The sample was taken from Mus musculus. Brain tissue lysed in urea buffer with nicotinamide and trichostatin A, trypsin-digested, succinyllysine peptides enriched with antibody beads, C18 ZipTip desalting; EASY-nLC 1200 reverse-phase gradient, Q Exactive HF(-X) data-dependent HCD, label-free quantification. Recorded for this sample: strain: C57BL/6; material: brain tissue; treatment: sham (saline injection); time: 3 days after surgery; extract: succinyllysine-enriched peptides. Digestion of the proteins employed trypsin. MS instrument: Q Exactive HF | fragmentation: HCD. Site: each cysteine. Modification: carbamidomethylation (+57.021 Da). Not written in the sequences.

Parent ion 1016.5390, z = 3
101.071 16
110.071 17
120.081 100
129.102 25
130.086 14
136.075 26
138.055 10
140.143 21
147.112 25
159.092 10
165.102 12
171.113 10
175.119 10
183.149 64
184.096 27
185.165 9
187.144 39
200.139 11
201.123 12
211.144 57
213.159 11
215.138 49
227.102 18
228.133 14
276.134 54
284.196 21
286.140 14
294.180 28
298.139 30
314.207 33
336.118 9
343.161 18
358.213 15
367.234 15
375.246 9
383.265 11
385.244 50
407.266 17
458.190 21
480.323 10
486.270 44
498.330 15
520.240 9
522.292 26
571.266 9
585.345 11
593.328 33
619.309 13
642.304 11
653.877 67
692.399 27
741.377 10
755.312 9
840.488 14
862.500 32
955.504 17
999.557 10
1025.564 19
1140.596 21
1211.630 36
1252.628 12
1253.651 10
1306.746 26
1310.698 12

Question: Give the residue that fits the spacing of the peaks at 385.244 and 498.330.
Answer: That is a gap of 113.086, so it matches leucine or isoleucine (L/I) (residue mass 113.084).

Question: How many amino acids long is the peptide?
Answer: The peptide has 27 residues.

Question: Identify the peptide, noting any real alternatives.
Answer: TIVAINK[+100.0160]DPEAPIFQVADYGIVADLFK 99%

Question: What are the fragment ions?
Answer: 120.081 [Imm-F] | 183.149 [internal-PI-CO] | 211.144 [internal-PI] | 276.134 [internal-FQ] | 385.244 [b4+] | 215.138 [b2+] | 486.270 [internal-PIFQ] | 187.144 [a2+] | 1211.630 [y11+] | 314.207 [b3+] | 593.328 [y5+] | 862.500 [y8+] | 298.139 [internal-PEA] | 294.180 [y2+] | 692.399 [y6+] | 522.292 [y4+] | 136.075 [Imm-Y] | 147.112 [y1+] | 129.102 [y1-H2O+] | 458.190 [internal-NK[+100.0160]D] | 284.196 [internal-IVA] | 1140.596 [y10+] | 1025.564 [y9+] | 343.161 [internal-NK[+100.0160]] | 227.102 [internal-PE] | 955.504 [b8+] | 407.266 [y3+] | 101.071 [Imm-Q] | 367.234 [b4-H2O+] | 358.213 [internal-PIF] | 498.330 [b5+] | 228.133 [internal-IN] | 130.086 [y1-NH3+] | 840.488 [b7+] | 286.140 [internal-VAD] | 1310.698 [y12+] | 1252.628 [b11+] | 213.159 [internal-IV] | 200.139 [internal-IN-CO] | 171.113 [internal-VA] | 480.323 [b5-H2O+] | 185.165 [internal-IV-CO] | 336.118 [internal-DYG]

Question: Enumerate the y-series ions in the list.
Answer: y1, y2, y3, y4, y5, y6, y8, y9, y10, y11 and y12.